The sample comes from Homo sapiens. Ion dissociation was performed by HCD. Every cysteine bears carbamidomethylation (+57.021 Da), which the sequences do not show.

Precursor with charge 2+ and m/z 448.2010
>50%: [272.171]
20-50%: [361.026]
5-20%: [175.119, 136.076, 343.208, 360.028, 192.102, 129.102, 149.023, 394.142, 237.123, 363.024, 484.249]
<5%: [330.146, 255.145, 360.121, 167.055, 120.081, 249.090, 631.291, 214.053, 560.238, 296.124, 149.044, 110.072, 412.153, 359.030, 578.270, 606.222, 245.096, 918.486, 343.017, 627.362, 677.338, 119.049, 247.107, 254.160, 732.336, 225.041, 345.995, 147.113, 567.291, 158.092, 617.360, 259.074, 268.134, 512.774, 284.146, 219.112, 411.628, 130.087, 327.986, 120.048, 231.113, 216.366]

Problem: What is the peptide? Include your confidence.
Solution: YTM(ox)PDPR
Confidence: 99%

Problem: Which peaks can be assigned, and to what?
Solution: 136.076: Imm-Y, 158.092: y1-NH3, 175.119: y1, 237.123: a2, 245.096: int M(ox)P, 247.107: b2-H2O, 249.090: int TM(ox), 254.160: y2-H2O, 255.145: y2-NH3, 272.171: y2, 360.121: int M(ox)PD, 394.142: b3-H2O, 412.153: b3, 484.249: y4, 560.238: b5-CH4SO, 567.291: y5-CH4SO, 606.222: b5-H2O, 631.291: y5, 732.336: y6